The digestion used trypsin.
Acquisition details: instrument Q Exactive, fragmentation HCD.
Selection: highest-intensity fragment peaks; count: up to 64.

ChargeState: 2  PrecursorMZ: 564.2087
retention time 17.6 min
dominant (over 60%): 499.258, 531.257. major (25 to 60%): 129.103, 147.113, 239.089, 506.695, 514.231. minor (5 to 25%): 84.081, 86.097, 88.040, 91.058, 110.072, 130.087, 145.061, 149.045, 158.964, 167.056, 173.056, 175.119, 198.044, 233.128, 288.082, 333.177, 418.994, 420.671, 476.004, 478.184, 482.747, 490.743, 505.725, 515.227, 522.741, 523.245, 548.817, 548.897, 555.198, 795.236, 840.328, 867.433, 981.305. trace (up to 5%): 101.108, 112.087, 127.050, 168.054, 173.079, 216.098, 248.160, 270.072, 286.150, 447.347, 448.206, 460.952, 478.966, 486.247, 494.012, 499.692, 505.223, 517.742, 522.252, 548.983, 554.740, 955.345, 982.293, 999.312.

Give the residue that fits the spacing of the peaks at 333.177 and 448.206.
The gap amounts to 115.029; the matching residue is asparagine (N) with deamidation at residue mass 115.027.

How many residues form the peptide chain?
10 residues in total.

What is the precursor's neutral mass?
1126.403 Da, obtained as 2 × (m/z − 1.00728).

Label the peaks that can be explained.
y1 147.113; y3 333.177; y4 448.206; y7 840.328; y7^2 420.671; y8^2 478.184; y9^2 506.695; b2 173.056; b3 288.082; b7 795.236; b9 981.305; y1-H2O 129.103; y1-NH3 130.087; b3-H2O 270.072; a1 88.040; a2 145.061; precursor-H2O^2 555.198; imm(K-NH3) 84.081; imm(K) 101.108; imm(R-NH3) 112.087

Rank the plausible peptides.
  DGDSC(mmts)RN(deam)GEK - 99%

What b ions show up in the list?
b2, b3, b7 and b9.

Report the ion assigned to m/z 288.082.
m/z 288.082 = b3; the first 3 residues (DGD), charge 1+.

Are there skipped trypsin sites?
It contains 1, located after R6.